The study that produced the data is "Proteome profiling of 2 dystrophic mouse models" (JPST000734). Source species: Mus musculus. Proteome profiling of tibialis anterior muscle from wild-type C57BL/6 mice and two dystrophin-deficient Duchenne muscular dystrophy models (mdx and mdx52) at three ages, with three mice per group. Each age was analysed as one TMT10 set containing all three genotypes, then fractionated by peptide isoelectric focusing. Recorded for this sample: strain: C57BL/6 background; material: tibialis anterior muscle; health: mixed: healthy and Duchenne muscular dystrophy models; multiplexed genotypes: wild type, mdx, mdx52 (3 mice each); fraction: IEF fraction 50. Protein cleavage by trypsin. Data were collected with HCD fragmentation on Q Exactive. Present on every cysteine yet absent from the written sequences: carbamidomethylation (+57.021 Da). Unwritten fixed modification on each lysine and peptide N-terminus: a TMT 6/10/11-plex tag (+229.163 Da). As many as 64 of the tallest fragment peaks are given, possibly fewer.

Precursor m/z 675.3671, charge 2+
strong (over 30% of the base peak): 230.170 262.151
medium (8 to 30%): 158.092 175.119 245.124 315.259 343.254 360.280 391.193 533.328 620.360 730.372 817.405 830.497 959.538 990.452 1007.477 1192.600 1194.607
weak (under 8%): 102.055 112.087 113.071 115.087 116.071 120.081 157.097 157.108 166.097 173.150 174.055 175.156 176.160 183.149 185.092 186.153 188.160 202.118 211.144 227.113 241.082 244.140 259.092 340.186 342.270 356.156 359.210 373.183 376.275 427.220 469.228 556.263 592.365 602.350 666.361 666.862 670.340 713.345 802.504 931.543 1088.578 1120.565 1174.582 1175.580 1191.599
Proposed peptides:
#1 IW[Trp->Kynurenin]SPLEESR: 0.90
Molecular formula: C57[13C]4H97N14[15N]O19
Monoisotopic mass: 1348.7190 Da
Precursor error: +0.5 ppm
Intensity explained: 79%
Cleavages seen: 7 of 8
Source protein: DDB1- and CUL4-associated factor 6 (Dcaf6, Q9DC22)
Position in protein: 803-811
Organism: Mus musculus
Observed mass: 1348.720 Da
Identified fragments: {"imm. E": 102.055, "imm. R-NH3": 112.087, "int(SP-CO)": 157.097, "y1-H2O": 157.108, "y1-NH3": 158.092, "y1": 175.119, "int(PL-CO)": 183.149, "int(SP)": 185.092, "int(PL)": 211.144, "tag ion": 230.170, "int(EE-H2O)": 241.082, "y2-H2O": 244.140, "y2-NH3": 245.124, "int(EE)": 259.092, "y2": 262.151, "a1": 315.259, "int(PLE)": 340.186, "b1": 343.254, "y3-H2O": 373.183, "y3": 391.193, "int(SPLE)": 427.220, "int(PLEE)": 469.228, "b2": 533.328, "int(PLEES)": 556.263, "a3": 592.365, "b3-H2O": 602.350, "b3": 620.360, "parent-H2O++": 666.361, "parent-H2O++ isotope": 666.862, "y6-NH3": 713.345, "y6": 730.372, "a5": 802.504, "y7": 817.405, "b5": 830.497, "a6": 931.543, "b6": 959.538, "y8-NH3": 990.452, "y8": 1007.477, "b7": 1088.578}